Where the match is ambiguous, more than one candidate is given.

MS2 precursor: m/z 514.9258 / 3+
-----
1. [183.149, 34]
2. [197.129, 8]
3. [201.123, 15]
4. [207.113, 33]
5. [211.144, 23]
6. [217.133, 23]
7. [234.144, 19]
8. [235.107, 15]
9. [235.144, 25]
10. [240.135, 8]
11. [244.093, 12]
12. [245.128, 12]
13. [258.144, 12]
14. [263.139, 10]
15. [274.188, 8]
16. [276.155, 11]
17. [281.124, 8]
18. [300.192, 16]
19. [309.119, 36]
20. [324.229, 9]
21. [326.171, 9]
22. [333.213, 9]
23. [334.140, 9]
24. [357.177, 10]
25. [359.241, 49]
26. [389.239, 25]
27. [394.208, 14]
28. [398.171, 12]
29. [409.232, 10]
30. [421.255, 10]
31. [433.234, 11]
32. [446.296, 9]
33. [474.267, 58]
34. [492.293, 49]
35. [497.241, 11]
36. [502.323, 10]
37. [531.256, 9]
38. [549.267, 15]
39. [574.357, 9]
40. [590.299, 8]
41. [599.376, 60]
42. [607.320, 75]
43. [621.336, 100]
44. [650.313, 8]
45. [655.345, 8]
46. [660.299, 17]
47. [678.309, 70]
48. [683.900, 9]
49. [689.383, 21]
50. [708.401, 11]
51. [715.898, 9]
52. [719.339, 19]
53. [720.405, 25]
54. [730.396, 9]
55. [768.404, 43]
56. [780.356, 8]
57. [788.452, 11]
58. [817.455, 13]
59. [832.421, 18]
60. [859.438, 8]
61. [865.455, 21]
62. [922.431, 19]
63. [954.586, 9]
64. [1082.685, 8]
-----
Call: KFGSEEPFFDAIR
Conf.: 99%
Other possibilities: n/a
Mods: none
Chemical formula: C72H103N17O21
Intensity explained: 34%
Bonds covered: 6 of 12
Protein: Adenylate cyclase (CT1059, Q8KDJ1)
Position in protein: 123-135
Taxon: Chlorobaculum tepidum
Identified fragments:
-----
1. [183.149, 34] [?]
2. [197.129, 8] [?]
3. [201.123, 15] [?]
4. [207.113, 33] [?]
5. [211.144, 23] [?]
6. [217.133, 23] [?]
7. [234.144, 19] [?]
8. [235.107, 15] [?]
9. [235.144, 25] [?]
10. [240.135, 8] [?]
11. [244.093, 12] [?]
12. [245.128, 12] [?]
13. [258.144, 12] [?]
14. [263.139, 10] [?]
15. [274.188, 8] [?]
16. [276.155, 11] [?]
17. [281.124, 8] [?]
18. [300.192, 16] [?]
19. [309.119, 36] [?]
20. [324.229, 9] [?]
21. [326.171, 9] [?]
22. [333.213, 9] [?]
23. [334.140, 9] [int(FDA)]
24. [357.177, 10] [?]
25. [359.241, 49] [y3]
26. [389.239, 25] [?]
27. [394.208, 14] [?]
28. [398.171, 12] [?]
29. [409.232, 10] [?]
30. [421.255, 10] [?]
31. [433.234, 11] [y7^2]
32. [446.296, 9] [?]
33. [474.267, 58] [y4]
34. [492.293, 49] [?]
35. [497.241, 11] [?]
36. [502.323, 10] [?]
37. [531.256, 9] [b5-H2O]
38. [549.267, 15] [b5]
39. [574.357, 9] [?]
40. [590.299, 8] [?]
41. [599.376, 60] [?]
42. [607.320, 75] [?]
43. [621.336, 100] [y5]
44. [650.313, 8] [a6]
45. [655.345, 8] [?]
46. [660.299, 17] [b6-H2O]
47. [678.309, 70] [b6]
48. [683.900, 9] [?]
49. [689.383, 21] [?]
50. [708.401, 11] [?]
51. [715.898, 9] [?]
52. [719.339, 19] [?]
53. [720.405, 25] [?]
54. [730.396, 9] [?]
55. [768.404, 43] [y6]
56. [780.356, 8] [?]
57. [788.452, 11] [?]
58. [817.455, 13] [?]
59. [832.421, 18] [?]
60. [859.438, 8] [?]
61. [865.455, 21] [y7]
62. [922.431, 19] [b8]
63. [954.586, 9] [?]
64. [1082.685, 8] [?]
-----

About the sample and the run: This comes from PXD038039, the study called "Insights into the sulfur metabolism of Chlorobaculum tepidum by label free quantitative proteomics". Sample: Chlorobaculum tepidum TLS. Sample conditions: material: whole cell lysate; time: 40 hours post incubation. The proteins underwent trypsin digestion. Fragmentation technique: HCD.